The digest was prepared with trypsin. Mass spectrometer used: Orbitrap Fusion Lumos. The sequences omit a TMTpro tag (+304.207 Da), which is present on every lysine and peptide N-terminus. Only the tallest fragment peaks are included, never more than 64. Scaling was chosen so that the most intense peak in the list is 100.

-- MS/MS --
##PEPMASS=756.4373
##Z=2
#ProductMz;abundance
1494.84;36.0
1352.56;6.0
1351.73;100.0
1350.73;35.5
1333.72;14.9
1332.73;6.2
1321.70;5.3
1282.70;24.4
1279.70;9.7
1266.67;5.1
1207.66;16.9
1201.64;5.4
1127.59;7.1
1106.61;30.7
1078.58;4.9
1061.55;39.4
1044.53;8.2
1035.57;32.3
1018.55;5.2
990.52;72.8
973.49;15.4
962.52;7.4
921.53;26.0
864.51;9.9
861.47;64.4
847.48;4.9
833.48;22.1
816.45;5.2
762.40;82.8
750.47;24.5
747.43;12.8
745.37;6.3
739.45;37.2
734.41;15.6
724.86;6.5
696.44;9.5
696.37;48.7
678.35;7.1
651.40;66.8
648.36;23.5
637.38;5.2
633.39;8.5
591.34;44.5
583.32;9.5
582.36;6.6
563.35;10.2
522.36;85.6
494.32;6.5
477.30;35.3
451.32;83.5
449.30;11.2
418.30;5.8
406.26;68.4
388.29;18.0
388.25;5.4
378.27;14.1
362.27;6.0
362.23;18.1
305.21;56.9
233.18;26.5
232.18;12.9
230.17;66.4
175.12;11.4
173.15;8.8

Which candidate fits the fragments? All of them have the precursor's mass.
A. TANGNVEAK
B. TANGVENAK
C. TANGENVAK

Answer: A
Matching the b and y ions to the spectrum gives 16 for A, 13 for B and 12 for C.

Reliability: almost certain, 99%
Ions assigned: y2+ 522.36, y1+ 451.32, b5+ 762.40, b7+ 990.52, b1+ 406.26, y3+ 651.40, b6+ 861.47, intact tag 305.21, b3+ 591.34, b8+ 1061.55, b2+ 477.30, y7+ 1035.57, y8+ 1106.61, y6+ 921.53, y4+ 750.47, b4+ 648.36, a6+ 833.48, a5+ 734.41, b7-NH3+ 973.49, a1+ 378.27, precursor-H2O++ 747.43, a2+ 449.30, a3+ 563.35, y5+ 864.51, y3-H2O+ 633.39, b8-NH3+ 1044.53, a7+ 962.52, b5-NH3+ 745.37, y7-NH3+ 1018.55, y5-NH3+ 847.48